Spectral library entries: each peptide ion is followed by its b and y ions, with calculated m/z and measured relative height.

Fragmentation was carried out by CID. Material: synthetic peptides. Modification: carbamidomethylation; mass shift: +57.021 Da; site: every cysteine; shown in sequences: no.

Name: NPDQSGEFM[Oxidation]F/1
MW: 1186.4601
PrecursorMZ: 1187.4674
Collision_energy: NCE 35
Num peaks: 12
455.188 5 b4
460.190 6 y3
542.221 7 b5
599.242 3 b6
646.254 6 y5
728.285 27 b7
733.286 20 y6
861.345 43 y7
875.353 51 b8
976.372 30 y8
1022.388 57 b9
1073.424 100 y9

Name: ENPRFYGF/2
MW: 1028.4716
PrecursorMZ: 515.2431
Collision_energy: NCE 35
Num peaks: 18
166.086 59 y1
223.108 100 y2
244.093 25 b2
249.127 2 b4²⁺
322.661 5 b5²⁺
341.146 2 b3
386.171 33 y3
393.700 51 y6²⁺
404.193 10 b6²⁺
432.704 35 b7²⁺
450.722 6 y7²⁺
497.247 67 b4
533.239 13 y4
644.315 6 b5
689.341 11 y5
786.393 95 y6
807.378 22 b6
864.400 19 b7

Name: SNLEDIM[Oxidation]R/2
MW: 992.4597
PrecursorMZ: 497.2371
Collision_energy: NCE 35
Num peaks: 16
175.119 12 y1
202.082 44 b2
275.636 3 y4²⁺
315.166 25 b3
322.154 21 y2
340.158 2 y5²⁺
396.700 25 y6²⁺
435.238 15 y3
444.209 19 b4
453.721 12 y7²⁺
550.265 75 y4
559.236 6 b5
672.320 8 b6
679.308 100 y5
792.392 82 y6
819.355 10 b7

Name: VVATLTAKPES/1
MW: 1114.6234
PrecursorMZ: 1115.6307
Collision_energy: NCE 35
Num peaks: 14
332.145 5 y3
371.229 7 b4
460.240 41 y4
484.313 23 b5
531.277 20 y5
585.361 27 b6
632.325 25 y6
656.398 100 b7
745.409 11 y7
784.493 55 b8
846.457 16 y8
881.545 16 b9
917.494 20 y9
1010.588 70 b10